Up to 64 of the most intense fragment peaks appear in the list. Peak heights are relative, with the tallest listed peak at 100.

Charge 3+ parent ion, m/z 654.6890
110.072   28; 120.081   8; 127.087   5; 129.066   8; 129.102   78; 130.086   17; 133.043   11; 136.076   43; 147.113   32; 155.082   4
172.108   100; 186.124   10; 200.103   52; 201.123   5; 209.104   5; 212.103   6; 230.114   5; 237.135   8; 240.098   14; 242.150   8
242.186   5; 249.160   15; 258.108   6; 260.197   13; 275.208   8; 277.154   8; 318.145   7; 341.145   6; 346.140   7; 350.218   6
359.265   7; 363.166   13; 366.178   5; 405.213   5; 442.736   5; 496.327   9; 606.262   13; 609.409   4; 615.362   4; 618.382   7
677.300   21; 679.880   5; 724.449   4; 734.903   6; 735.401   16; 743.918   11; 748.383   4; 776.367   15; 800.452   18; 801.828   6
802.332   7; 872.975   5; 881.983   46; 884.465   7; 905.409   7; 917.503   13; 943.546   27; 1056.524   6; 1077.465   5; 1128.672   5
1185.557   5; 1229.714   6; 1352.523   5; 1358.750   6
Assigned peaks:
| m/z | ion |
|---|---|
| 147.113 | y1 |
| 275.208 | y2 |
| 618.382 | y5 |
| 943.546 | y8 |
| 1128.672 | y10 |
| 1229.714 | y11 |
| 615.362 | y11(2+) |
| 1358.750 | y12 |
| 679.880 | y12(2+) |
| 800.452 | y14(2+) |
| 881.983 | y15(2+) |
| 917.503 | y16(2+) |
| 129.066 | b1 |
| 200.103 | b2 |
| 363.166 | b3 |
| 129.102 | y1-H2O |
| 130.086 | y1-NH3 |
| 734.903 | y13-H2O(2+) |
| 735.401 | y13-NH3(2+) |
| 872.975 | y15-H2O(2+) |
| 172.108 | a2 |
| 186.124 | int(GK) |
| 230.114 | int(QE-CO) |
| 240.098 | int(QE-H2O) |
| 242.150 | int(LQ) |
| 242.186 | int(LK) |
| 249.160 | int(YL-CO) |
| 258.108 | int(QE) |
| 277.154 | int(YL) |
| 405.213 | int(YLQ) |
| 136.076 | imm(Y) |
Candidates, best first:
* [Carbamidomethyl]-AAYLQETGKPLDETLKK (confidence 75%)
Measured neutral mass: 1961.045 Da

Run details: Taxon: Homo sapiens. The sample: strain: LN308 glioblastoma cell line; material: conditioned medium (secretome); medium: serum-free DMEM; extract: ethanol-precipitated proteins, tryptic digest. Peptides were generated by digestion with trypsin. Instrument used: Q Exactive. Fragmentation used: HCD.